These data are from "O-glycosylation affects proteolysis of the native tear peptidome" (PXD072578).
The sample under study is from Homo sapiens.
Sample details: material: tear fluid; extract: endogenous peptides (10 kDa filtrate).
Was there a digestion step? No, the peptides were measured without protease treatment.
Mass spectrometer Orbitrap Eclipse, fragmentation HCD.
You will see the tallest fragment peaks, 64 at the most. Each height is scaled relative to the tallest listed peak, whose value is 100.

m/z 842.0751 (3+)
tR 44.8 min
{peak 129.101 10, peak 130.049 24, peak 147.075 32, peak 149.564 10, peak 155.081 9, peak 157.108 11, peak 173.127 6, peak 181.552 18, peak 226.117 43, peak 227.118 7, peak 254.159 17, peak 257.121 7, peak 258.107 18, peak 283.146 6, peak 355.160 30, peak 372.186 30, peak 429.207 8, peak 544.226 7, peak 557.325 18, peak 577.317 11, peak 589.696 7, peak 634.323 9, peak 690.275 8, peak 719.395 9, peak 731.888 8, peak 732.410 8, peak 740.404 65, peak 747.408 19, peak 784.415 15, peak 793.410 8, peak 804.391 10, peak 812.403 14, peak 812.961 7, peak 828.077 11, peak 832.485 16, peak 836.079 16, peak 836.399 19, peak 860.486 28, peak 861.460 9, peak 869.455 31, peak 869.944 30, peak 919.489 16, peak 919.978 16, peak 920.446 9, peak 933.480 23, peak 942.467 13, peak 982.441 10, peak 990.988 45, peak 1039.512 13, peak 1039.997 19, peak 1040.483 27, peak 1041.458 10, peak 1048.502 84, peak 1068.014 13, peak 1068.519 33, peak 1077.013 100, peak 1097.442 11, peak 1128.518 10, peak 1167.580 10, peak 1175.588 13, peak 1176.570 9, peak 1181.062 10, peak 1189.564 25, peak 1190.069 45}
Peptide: RPPPEGLLPRPPGDSGNQDDGPQQ
How sure: near certain
Modified residues: none | Calculated mass: 2523.2102 Da | Explained intensity: 69% | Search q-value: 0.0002 | Taxon: Homo sapiens | Order not fixed by the main ion series: R1-P2, P3-G6, P9-R10, P11-D14, S15-N17, P22-Q23
Interpreted peaks: 1077.013 = b21^2, 1048.502 = b20^2, 740.404 = b14^2, 990.988 = b19^2, 1190.069 = b23^2 M+1, 226.117 = int. PQ, 1068.519 = b21-NH3^2, 147.075 = y1, 869.455 = b17^2, 372.186 = y3, 355.160 = y3-NH3, 860.486 = b8, 1189.564 = b23^2, 130.049 = y1-NH3, 933.480 = b18^2, 747.408 = b7, 1039.997 = b20-NH3^2, 836.399 = prec-NH3^3, 258.107 = y2-NH3, 557.325 = b10^2, 254.159 = b2, 836.079 = prec-H2O^3, 1039.512 = b20-H2O^2, 1068.014 = b21-H2O^2, 1181.062 = b23-NH3^2, 634.323 = b6, 155.081 = int. PG, 429.207 = y4, 731.888 = b14-NH3^2, 544.226 = y5, 257.121 = y2-H2O